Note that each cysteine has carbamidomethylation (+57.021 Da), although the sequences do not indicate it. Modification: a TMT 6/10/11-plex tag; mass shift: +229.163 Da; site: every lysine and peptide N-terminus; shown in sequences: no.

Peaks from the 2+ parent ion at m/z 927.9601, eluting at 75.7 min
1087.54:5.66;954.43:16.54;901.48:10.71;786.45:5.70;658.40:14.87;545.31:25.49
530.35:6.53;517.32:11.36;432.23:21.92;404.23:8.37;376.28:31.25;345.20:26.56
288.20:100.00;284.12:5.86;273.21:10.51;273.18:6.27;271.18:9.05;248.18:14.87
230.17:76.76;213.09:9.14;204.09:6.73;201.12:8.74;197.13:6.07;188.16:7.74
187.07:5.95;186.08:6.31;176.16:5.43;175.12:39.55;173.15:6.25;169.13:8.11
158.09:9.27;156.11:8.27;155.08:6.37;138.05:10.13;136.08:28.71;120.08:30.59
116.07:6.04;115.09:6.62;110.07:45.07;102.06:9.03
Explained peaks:
| m/z | ion |
|---|---|
| 175.12 | y1 |
| 288.20 | y2 |
| 954.43 | y8 |
| 345.20 | b1 |
| 432.23 | b2 |
| 545.31 | b3 |
| 658.40 | b4 |
| 786.45 | b5 |
| 901.48 | b6 |
| 1087.54 | b8 |
| 158.09 | y1-17 |
| 271.18 | y2-17 |
| 404.23 | a2 |
| 517.32 | a3 |
| 187.07 | internal GE |
| 201.12 | internal SL |
| 102.06 | imm E |
| 120.08 | imm F |
| 230.17 | intact tag |
Best hit: DSLLQDGEFSMDLR (prob. 0.99)
Molecular formula: C76[13C]4H128N19[15N]O28S; Calculated monoisotopic mass: 1853.9032 Da; Mass error: +1.3 ppm; Share of listed intensity explained: 64%; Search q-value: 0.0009; Source protein: Profilin-1 (PFN1, P07737); Species: Homo sapiens; Observed mass: 1853.906 Da; Stretches of unproven order: G7-E8, F9-D12

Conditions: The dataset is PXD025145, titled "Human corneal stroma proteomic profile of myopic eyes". Organism(s): Homo sapiens. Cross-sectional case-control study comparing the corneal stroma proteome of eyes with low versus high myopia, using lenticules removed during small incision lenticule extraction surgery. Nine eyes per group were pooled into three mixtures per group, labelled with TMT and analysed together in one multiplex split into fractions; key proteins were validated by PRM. Experimental condition: run type: fraction series; material: corneal stroma tissue (surgical lenticule); clinical group: myopia; tmt channels: low myopia (3 pools) and high myopia (3 pools); fraction: fraction 5. The peptides come from proteins digested with trypsin. These are HCD spectra acquired on Q Exactive.